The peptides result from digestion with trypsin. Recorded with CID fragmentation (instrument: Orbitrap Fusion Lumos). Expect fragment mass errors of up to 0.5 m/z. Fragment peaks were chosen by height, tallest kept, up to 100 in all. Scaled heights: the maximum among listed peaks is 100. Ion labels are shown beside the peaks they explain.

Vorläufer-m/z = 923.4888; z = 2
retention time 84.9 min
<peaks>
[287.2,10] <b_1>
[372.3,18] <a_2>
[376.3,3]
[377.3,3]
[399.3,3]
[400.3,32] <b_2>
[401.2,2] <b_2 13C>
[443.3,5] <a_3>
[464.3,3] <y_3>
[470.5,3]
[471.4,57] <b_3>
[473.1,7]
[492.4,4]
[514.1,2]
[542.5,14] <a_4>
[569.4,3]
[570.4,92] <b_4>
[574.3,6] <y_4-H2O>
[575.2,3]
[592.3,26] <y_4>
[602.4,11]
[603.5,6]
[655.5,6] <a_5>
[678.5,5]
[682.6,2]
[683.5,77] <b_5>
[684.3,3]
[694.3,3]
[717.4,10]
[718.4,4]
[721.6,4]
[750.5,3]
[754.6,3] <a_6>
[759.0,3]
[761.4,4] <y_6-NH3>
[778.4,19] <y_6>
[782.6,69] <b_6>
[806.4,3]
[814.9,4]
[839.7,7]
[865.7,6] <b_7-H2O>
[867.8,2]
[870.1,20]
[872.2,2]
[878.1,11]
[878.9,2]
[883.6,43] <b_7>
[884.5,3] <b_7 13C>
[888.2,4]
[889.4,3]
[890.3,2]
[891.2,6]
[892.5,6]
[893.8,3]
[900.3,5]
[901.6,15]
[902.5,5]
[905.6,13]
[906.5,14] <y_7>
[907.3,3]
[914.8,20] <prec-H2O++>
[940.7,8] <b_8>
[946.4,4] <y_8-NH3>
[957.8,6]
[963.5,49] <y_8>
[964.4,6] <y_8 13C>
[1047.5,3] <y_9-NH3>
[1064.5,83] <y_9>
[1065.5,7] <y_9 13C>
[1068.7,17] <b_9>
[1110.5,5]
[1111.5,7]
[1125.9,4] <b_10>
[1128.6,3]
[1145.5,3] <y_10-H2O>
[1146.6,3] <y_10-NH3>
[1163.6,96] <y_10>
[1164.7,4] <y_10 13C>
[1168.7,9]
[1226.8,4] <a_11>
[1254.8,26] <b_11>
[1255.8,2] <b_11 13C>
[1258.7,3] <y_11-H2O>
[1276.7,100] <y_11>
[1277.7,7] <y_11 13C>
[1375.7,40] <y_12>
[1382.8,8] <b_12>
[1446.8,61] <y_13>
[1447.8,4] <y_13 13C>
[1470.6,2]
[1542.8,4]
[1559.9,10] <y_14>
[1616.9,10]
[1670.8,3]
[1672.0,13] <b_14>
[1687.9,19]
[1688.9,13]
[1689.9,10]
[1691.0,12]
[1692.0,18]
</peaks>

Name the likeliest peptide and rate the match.
(tmt)-GIAVIVTGQGEQC(cam)ER
Assignment confidence: 99%

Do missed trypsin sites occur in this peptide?
It has none.

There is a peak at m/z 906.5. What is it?
The ion y_7 gives the peak at m/z 906.5; it corresponds to the last 7 residues (QGEQCER), charge 1+.

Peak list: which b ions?
b1, b2, b3, b4, b5, b6, b7, b8, b9, b10, b11, b12 and b14.

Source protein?
Spastin (SPAST, Q9UBP0), residues 159 to 173.